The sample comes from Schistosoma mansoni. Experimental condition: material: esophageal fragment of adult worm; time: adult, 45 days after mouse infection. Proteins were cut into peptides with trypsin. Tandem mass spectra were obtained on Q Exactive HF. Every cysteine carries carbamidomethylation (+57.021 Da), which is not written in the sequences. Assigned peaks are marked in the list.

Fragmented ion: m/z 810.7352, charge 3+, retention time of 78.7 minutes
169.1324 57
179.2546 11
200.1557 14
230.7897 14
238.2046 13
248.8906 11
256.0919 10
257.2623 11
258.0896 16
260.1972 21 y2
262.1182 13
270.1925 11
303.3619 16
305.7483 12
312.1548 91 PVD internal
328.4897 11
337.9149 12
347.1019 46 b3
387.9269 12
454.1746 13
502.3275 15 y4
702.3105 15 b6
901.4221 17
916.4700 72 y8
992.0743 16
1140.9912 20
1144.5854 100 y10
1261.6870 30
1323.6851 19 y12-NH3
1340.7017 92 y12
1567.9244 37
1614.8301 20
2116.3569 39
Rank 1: ACDILEGMSIPVDLGNNEELIK, 90%
Mods: only the fixed ones; Elemental formula: C103H172N26O37S2; Calculated mass: 2429.1818 Da; Mass error: +0.8 ppm; Share of listed intensity explained: 52%; Bond coverage: 7 of 21; Protein match: T-complex protein 1 subunit delta (G4VHD9)